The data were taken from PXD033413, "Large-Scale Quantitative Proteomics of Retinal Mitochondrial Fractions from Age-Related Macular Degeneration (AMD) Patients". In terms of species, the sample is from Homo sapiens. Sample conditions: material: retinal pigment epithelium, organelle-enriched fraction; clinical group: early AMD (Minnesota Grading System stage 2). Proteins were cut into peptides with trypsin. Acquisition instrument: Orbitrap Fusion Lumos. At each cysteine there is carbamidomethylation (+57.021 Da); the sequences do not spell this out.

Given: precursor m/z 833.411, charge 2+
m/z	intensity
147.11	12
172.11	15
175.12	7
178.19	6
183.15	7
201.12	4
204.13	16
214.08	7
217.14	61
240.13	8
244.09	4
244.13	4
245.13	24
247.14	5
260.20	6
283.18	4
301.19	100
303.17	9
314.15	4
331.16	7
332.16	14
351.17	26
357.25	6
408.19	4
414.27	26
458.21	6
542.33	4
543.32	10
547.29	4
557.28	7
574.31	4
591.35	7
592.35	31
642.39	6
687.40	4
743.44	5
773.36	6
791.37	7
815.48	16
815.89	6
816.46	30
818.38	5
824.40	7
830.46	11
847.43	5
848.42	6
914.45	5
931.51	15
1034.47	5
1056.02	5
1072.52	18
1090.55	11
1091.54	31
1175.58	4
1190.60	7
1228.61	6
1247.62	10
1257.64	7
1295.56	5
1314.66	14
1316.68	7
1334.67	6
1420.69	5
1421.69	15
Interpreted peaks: 147.11 y1, 204.13 y2, 301.19 y3, 414.27 y4, 543.32 y5, 642.39 y6, 743.44 y7, 830.46 y8, 931.51 y9, 1091.54 y10, 1190.60 y11, 1247.62 y12, 1334.67 y13, 1421.69 y14, 245.13 b2, 332.16 b3, 283.18 y3-H2O, 314.15 b3-H2O, 458.21 b5-H2O, 557.28 b6-H2O, 217.14 a2, 824.40 p-H2O++, 201.12 internal-LS, 244.13 internal-SGV, 331.16 internal-SSGV
Rank 1: MLSSGVCTSTVQ[Deamidated]LPGK
Match probability: 0.95
Mods: deamidation on Q12
Chemical formula: C69H120N18O25S2
Calculated monoisotopic mass: 1664.8113 Da
Explained intensity: 55%
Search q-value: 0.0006
From protein: Retinol dehydrogenase 11 (RDH11, Q8TC12)
Protein's organism: Homo sapiens